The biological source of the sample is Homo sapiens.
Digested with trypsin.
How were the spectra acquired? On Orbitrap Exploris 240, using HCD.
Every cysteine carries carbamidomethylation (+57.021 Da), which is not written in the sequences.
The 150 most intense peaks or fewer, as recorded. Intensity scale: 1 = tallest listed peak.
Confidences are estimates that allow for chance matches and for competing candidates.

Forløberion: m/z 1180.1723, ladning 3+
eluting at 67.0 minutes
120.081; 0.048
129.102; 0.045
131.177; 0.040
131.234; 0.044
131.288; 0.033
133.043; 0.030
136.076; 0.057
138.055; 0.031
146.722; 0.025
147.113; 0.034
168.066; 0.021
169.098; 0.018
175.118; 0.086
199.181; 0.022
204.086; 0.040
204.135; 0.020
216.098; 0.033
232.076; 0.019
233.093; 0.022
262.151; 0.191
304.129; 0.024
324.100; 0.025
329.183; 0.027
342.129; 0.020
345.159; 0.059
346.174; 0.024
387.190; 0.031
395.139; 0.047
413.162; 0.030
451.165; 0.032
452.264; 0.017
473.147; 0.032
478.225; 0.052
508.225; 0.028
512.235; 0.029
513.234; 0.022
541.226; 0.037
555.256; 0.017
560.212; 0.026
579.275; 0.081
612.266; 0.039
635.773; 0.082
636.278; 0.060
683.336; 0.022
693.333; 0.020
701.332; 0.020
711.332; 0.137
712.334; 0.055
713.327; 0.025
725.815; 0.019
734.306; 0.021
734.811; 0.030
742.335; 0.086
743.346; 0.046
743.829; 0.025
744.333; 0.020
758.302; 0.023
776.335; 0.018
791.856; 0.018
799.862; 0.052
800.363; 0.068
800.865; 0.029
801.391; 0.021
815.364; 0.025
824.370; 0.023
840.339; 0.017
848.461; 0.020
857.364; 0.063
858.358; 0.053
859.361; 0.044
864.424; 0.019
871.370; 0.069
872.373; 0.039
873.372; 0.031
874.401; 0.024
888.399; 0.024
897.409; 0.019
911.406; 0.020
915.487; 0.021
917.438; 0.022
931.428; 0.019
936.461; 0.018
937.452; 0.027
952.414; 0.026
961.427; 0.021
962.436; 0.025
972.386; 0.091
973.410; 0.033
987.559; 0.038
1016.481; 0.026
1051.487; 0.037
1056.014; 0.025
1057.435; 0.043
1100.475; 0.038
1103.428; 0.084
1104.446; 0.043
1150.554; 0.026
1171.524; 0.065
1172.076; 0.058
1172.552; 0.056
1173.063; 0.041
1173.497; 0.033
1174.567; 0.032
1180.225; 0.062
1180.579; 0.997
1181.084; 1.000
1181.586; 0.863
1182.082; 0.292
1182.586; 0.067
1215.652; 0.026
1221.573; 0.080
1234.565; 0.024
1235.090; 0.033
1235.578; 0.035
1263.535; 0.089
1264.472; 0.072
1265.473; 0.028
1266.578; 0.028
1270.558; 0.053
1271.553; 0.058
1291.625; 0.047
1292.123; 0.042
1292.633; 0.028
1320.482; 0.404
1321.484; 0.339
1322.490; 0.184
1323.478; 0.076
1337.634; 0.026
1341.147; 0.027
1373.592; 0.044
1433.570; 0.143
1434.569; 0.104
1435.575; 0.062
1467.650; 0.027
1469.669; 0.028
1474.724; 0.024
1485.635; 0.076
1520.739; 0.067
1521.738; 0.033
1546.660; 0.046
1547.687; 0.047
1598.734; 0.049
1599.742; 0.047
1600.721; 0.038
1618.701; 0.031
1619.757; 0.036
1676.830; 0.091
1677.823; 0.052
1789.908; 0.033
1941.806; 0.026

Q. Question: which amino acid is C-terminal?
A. Arginine (R).

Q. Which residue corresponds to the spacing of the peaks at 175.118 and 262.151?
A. A difference of 87.033 is observed; it matches serine (S), residue mass 87.032.

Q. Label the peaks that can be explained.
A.
1320.482,y(11)+
1321.484,y(11)+ isotope
262.151,y(2)+
1322.490,y(11)+ 2nd isotope
1433.570,y(12)+
711.332,b(8)+
1434.569,y(12)+ isotope
972.386,y(8)+
742.335,y(6)+
175.118,y(1)+
1103.428,y(9)+
579.275,y(5)+
1485.635,b(15)+
871.370,b(9)+
857.364,y(7)+
1435.575,y(12)+ 2nd isotope
345.159,internal CAL
1271.553,b(13)+ isotope
136.076,immonium Y
712.334,b(8)+ isotope
1270.558,b(13)+
478.225,y(4)+
1598.734,b(16)+
395.139,internal YCA
1599.742,b(16)+ isotope
1546.660,y(13)+
1057.435,b(11)+
872.373,b(9)+ isotope
612.266,b(7)+
541.226,b(6)+
873.372,b(9)+ 2nd isotope
133.043,immonium C(cam)
512.235,internal PDEAV
508.225,internal IYCA
329.183,internal SQI
683.336,a(8)+
513.234,a(6)+
342.129,internal PDE
693.333,b(8)-H2O+
840.339,y(7)-NH3+

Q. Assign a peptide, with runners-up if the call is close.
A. AGAPDEAVCGENVSQIYCALLGCMDDYTTDSR [0.99]

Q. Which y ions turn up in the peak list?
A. y1, y2, y4, y5, y6, y7, y8, y9, y11, y12 and y13.

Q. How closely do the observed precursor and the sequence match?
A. m/z (calc) = 1180.1670; error = +4.5 ppm.

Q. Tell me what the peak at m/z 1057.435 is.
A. Peak m/z 1057.435 -> b(11)+: the first 11 residues (AGAPDEAVCGE), charge 1+.